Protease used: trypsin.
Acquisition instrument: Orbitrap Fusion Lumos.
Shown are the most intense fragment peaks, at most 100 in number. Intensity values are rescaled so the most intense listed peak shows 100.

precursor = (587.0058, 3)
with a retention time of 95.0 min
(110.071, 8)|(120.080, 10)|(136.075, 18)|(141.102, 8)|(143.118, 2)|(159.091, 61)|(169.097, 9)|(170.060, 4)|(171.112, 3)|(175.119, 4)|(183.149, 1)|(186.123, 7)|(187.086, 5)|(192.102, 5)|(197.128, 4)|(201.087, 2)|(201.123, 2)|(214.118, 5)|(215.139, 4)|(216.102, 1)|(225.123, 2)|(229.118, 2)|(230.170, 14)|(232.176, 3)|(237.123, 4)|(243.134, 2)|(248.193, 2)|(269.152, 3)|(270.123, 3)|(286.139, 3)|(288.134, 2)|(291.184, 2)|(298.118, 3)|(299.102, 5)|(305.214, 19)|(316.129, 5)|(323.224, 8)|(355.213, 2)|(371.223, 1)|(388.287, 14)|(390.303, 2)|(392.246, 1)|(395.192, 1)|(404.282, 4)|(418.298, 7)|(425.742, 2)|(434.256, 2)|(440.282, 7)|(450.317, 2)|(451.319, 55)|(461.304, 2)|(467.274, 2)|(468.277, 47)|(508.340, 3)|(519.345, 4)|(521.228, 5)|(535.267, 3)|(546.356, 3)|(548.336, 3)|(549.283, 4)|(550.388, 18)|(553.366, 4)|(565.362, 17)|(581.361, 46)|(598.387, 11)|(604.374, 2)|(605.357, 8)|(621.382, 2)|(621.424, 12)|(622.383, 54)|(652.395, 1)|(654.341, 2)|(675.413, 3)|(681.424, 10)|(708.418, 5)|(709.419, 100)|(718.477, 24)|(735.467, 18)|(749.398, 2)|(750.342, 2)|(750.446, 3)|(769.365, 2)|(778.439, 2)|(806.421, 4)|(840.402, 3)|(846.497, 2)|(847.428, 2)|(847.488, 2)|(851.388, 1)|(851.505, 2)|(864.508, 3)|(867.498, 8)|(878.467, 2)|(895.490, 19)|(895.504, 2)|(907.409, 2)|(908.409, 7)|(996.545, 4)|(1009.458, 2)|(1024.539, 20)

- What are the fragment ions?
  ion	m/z
y1	451.32
y2	565.36
y3	622.38
y4	735.47
y5	864.51
b1	468.28
b2	581.36
b3	709.42
b4	895.50
b5	1024.54
y2-NH3	548.34
y3-H2O	604.37
y3-NH3	605.36
y5-H2O	846.50
y5-NH3	847.49
b4-NH3	878.47
a1	440.28
a2	553.37
a3	681.42
a4	867.50
a5	996.55
internal-IG-CO	143.12
internal-IG	171.11
internal-EI-CO	215.14
internal-EI-H2O	225.12
internal-EI	243.13
internal-WE-CO	288.13
internal-WE-H2O	298.12
internal-WE	316.13
immonium Y	136.08
immonium W	159.09
cleaved tag	305.21

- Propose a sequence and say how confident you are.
  (+304.21)-YLQWEIGNK(+304.21) (prob. 99%)

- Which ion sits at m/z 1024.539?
  The ion b5 gives the peak at m/z 1024.539; it corresponds to the first 5 residues (YLQWE), charge 1+.